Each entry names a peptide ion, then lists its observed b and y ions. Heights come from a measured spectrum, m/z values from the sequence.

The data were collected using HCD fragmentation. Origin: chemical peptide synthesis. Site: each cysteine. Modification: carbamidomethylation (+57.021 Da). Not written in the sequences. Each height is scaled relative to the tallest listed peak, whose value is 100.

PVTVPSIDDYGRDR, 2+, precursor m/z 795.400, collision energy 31
175.119 80 y1+
197.128 40 b2+
290.146 6 y2+
298.176 100 b3+
397.245 27 b4+
597.281 68 y10++
646.815 8 y11++
666.332 44 y5+
697.339 41 y12++
746.873 9 y13++
781.359 31 y6+
924.467 8 b9+
1193.555 52 y10+
1415.680 18 b13+

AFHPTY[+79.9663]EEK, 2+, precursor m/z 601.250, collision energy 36
147.113 11 y1+
219.113 2 b2+
276.155 9 y2+
356.172 49 b3+
405.198 3 y3+
423.668 11 y6++
492.197 19 y7++
554.272 1 b5+
648.228 15 y4+
749.275 17 y5+
797.302 2 b6+
846.328 100 y6+
926.344 3 b7+
983.387 3 y7+
1055.387 1 b8+

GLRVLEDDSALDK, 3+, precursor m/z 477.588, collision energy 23
147.113 11 y1+
171.113 8 b2+
213.645 1 b4++
223.634 2 y4++
262.140 29 y2+
267.150 10 y5++
270.187 23 b5++
324.664 7 y6++
327.214 14 b3+
334.708 30 b6++
375.224 44 y3+
382.177 11 y7++
392.222 22 b7++
426.282 34 b4+
446.261 53 y4+
446.698 3 y8++
449.735 16 b8++
493.251 10 b9++
503.240 3 y9++
528.770 2 b10++
533.293 80 y5+
539.366 81 b5+
630.825 32 y11++
648.320 53 y6+
668.409 46 b6+
763.347 100 y7+
783.436 18 b7+
892.389 36 y8+
898.463 15 b8+
985.495 3 b9+
1056.532 3 b10+

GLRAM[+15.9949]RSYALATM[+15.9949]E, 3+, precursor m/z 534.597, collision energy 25
148.060 54 y1+
295.096 29 y2+
396.144 12 y3+
467.181 2 y4+
476.245 2 b8++
511.764 11 b9++
568.306 31 b10++
603.824 70 b11++
654.348 100 b12++
727.866 75 b13++

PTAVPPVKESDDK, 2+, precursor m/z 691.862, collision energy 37
147.113 9 y1+
199.108 18 b2+
262.140 9 y2+
270.145 74 b3+
369.213 10 b4+
410.706 5 y7++
507.759 11 y9++
593.241 10 y5+
721.336 16 y6+
820.405 4 y7+
917.457 18 y8+
1014.510 100 y9+
1113.579 6 y10+

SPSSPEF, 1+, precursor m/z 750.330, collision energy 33
185.092 26 b2+
272.124 12 b3+
295.129 8 y2+
359.156 13 b4+
392.182 100 y3+
479.214 17 y4+
585.251 5 b6+
663.298 4 y6+

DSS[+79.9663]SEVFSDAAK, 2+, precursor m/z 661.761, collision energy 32
147.113 24 y1+
203.066 19 b2+
218.150 14 y2+
289.187 17 y3+
404.214 9 y4+
491.246 35 y5+
586.139 5 b5+
638.314 100 y6+
737.383 92 y7+
866.425 19 y8+
953.457 16 y9+

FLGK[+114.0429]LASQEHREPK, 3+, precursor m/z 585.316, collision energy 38
147.113 15 y1+
244.166 58 y2+
261.160 29 b2+
318.181 2 b3+
333.688 5 y5++
373.208 4 y3+
505.754 18 y8++
529.309 24 y4+
541.273 35 y9++
560.319 3 b4+
597.815 50 y10++
666.368 54 y5+
691.370 3 b11++
718.884 46 y11++
747.395 100 y12++
795.411 32 y6+
803.937 18 y13++
804.418 18 b13++
923.469 23 y7+
1010.501 51 y8+
1081.538 68 y9+
1194.623 32 y10+

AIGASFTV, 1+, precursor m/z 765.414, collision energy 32
118.086 2 y1+
185.128 32 b2+
219.134 60 y2+
242.150 100 b3+
313.187 27 b4+
366.202 11 y3+
400.219 17 b5+
547.287 9 b6+
648.335 11 b7+

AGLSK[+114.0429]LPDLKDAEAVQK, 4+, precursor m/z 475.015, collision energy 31
129.066 6 b2+
147.113 8 y1+
242.150 7 b3+
275.171 10 y2+
329.182 2 b4+
374.240 4 y3+
405.219 25 y11+++
444.743 9 y8++
445.277 9 y4+
501.285 25 y9++
523.626 2 y13+++
552.637 6 y14+++
558.798 17 y10++
571.320 23 b5+
574.320 4 y5+
607.325 100 y11++
609.339 1 y16+++
645.357 8 y6+
663.867 14 y12++
684.404 9 b6+
760.384 24 y7+
762.407 2 b14++
784.936 2 y13++
828.452 7 y14++
888.479 9 y8+
1001.563 6 y9+
1116.589 2 y10+
1213.642 2 y11+

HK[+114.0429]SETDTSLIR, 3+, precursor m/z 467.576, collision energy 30
175.119 18 y1+
201.147 2 y3++
244.663 2 y4++
288.203 33 y2+
295.187 5 y5++
298.643 3 b4++
349.167 8 b5++
380.204 14 b2+
401.287 49 y3+
406.680 12 b6++
457.204 5 b7++
467.236 6 b3+
467.746 2 y8++
488.319 100 y4+
500.720 1 b8++
511.262 1 y9++
589.367 71 y5+
596.279 13 b4+
697.326 8 b5+
704.394 36 y6+
805.441 7 y7+
812.353 15 b6+
913.401 1 b7+
1000.433 1 b8+
1021.516 4 y9+

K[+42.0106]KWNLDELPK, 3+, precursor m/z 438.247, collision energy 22
147.113 3 y1+
244.166 30 y2+
299.208 4 b2+
300.169 8 b4++
301.163 7 y5++
356.711 17 b5++
357.250 12 y3+
357.705 14 y6++
414.224 31 b6++
414.727 10 y7++
478.745 7 b7++
485.287 4 b3+
486.292 33 y4+
507.766 2 y8++
535.287 4 b8++
571.814 6 y9++
583.814 2 b9++
599.330 30 b4+
601.319 100 y5+
712.414 6 b5+
714.403 14 y6+
827.441 2 b6+
828.446 2 y7+
956.484 4 b7+
1069.568 2 b8+